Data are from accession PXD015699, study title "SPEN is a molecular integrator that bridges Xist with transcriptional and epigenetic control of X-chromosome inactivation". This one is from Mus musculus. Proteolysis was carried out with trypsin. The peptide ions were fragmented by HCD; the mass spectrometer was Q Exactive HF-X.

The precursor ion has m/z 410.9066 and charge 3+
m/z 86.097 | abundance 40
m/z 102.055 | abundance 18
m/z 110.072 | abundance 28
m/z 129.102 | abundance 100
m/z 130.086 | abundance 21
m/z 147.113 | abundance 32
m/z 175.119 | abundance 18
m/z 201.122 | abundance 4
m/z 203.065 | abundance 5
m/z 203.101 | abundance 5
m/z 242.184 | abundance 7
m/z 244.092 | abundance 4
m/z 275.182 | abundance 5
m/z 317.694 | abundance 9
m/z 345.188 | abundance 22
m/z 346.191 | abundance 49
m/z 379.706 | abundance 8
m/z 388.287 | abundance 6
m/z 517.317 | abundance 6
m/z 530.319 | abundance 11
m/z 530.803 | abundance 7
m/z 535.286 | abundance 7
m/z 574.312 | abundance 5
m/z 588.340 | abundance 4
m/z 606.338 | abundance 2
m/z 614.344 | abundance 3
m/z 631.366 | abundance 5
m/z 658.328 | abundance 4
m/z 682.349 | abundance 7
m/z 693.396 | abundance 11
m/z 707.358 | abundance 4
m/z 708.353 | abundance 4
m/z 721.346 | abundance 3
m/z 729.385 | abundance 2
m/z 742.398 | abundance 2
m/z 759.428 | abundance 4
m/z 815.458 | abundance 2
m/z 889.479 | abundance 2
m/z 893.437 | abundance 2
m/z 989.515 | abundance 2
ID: KITEQNELKK
P(correct): 99%
Mods: none; Elemental formula: C53H95N15O18; Calculated monoisotopic mass: 1229.6980 Da; Share of listed intensity explained: 50%; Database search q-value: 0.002; Species: Mus musculus; Precursor neutral mass: 1229.698 Da; Stretches of unproven order: K1-I2, T3-E4, N6-E7, L8-K9
Interpreted peaks: 86.097 immonium L/I; 102.055 immonium E; 129.102 y1-H2O; 130.086 y1-NH3; 147.113 y1; 242.184 b2; 388.287 y3; 614.344 y5-NH3; 631.366 y5; 742.398 y6-NH3; 759.428 y6; 989.515 y8